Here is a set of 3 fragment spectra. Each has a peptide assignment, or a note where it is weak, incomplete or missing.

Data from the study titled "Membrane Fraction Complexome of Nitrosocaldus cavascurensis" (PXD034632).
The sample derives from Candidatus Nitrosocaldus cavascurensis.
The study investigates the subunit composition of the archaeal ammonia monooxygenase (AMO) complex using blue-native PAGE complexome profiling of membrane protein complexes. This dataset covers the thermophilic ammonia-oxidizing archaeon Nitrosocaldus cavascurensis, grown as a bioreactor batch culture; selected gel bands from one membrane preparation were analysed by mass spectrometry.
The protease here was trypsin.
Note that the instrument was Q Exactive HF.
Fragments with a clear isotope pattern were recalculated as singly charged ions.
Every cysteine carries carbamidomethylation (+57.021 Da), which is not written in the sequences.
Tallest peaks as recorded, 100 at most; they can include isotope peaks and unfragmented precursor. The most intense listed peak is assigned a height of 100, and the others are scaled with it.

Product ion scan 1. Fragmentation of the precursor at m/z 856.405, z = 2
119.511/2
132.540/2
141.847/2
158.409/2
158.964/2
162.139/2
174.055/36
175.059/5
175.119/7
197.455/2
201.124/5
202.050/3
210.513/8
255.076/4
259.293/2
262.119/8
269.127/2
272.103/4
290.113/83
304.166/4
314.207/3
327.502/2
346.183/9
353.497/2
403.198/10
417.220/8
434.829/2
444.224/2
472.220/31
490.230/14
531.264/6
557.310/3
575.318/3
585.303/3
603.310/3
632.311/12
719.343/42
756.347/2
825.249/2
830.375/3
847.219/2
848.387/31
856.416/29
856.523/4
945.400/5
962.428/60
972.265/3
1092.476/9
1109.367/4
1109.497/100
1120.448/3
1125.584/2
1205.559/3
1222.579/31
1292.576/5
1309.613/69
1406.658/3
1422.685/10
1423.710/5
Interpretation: AW[+31.9898]ISLFNESTNAGNR, fairly high
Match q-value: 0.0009
Protein: Ammonia monooxygenase subunit B (amoB, A0A2I7UGI0)
Species: Candidatus Nitrosocaldus
Precursor neutral mass: 1710.795 Da
Order not fixed by the main ion series: A1-W2, G13-N14
Fragment ions: y1+ at 175.12; y3+ at 346.18; y4+ at 417.22; y5+ at 531.26; y6+ at 632.31; y7+ at 719.34; y8+ at 848.39; y9+ at 962.43; y10+ at 1109.50; y11+ at 1222.58; y12+ at 1309.61; y13+ at 1422.69; b2+ at 290.11; b3+ at 403.20; b4+ at 490.23; b5+ at 603.31; y8-H2O+ at 830.38; y9-NH3+ at 945.40; y10-NH3+ at 1092.48; y11-NH3+ at 1205.56; y12-NH3+ at 1292.58; b2-H2O+ at 272.10; b4-H2O+ at 472.22; b5-H2O+ at 585.30; a2+ at 262.12; a5+ at 575.32; internal-IS at 201.12; internal-ISL at 314.21

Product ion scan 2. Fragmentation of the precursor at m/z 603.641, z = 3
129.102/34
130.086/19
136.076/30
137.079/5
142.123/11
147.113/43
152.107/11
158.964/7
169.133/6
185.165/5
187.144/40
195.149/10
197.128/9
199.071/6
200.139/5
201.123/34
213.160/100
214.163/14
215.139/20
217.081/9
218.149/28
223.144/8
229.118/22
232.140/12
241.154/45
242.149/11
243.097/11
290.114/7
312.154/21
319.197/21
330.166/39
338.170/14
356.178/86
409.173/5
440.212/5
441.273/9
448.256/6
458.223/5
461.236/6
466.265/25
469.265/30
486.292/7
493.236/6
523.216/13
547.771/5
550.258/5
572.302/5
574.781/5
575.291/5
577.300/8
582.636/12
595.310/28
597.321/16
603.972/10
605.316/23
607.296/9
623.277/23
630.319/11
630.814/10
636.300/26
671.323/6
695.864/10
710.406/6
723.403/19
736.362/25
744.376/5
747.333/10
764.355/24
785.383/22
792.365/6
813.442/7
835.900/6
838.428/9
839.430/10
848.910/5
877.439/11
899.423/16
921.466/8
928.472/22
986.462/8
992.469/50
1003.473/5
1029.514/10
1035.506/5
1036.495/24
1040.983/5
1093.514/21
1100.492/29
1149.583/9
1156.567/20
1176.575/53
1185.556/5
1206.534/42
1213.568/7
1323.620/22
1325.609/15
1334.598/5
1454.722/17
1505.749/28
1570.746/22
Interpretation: [+26.0157]-ITDLQLNM[+15.9949]DKEFTAK, fairly high
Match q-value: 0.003
Protein: YNCE-like beta-propeller domain-containing protein (NCAV_0415, A0A2K5APS5)
Species: Candidatus Nitrosocaldus
Precursor neutral mass: 1807.901 Da
Order not fixed by the main ion series: I1-T2
Fragment ions: y1+ at 147.11; y2+ at 218.15; y3+ at 319.20; y4+ at 466.27; y5+ at 595.31; y6+ at 723.40; y7+ at 838.43; y8++ at 493.24; y9++ at 550.26; b2+ at 241.15; b3+ at 356.18; b4+ at 469.27; b5+ at 597.32; b6+ at 710.41; y1-H2O+ at 129.10; y1-NH3+ at 130.09; y2-H2O+ at 200.14; y2-NH3+ at 201.12; y4-H2O+ at 448.26; y5-H2O+ at 577.30; y8-CH4SO+ at 921.47; y8-CH4SO++ at 461.24; y9-CH4SO+ at 1035.51; y11-NH3+ at 1323.62; b2-H2O+ at 223.14; b3-H2O+ at 338.17; a2+ at 213.16; a4+ at 441.27; internal-TDL-H2O at 312.15; internal-TDL at 330.17; internal-TDLQ at 458.22; a2+ isotope at 214.16

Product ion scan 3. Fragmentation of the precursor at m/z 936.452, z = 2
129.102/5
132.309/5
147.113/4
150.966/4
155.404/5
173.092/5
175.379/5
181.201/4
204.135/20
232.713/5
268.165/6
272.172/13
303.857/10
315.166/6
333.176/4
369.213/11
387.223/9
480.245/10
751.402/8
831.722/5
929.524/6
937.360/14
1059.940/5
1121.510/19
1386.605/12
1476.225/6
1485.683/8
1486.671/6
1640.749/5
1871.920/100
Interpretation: ATLTVNETGPDTGIFEGK with a sodium ion in place of a proton (+21.982 Da); the site is not settled, low
Precursor neutral mass: 1870.889 Da
Fragment ions: y1+ at 147.11; y2+ at 204.14; y3+ at 333.18; y4+ at 480.25; y7+ at 751.40; y13+ at 1386.61; y14+ at 1485.68; b2+ at 173.09; b4+ at 387.22; b11+ at 1121.51; y1-H2O+ at 129.10; y3-H2O+ at 315.17; b3-H2O+ at 268.17; b4-H2O+ at 369.21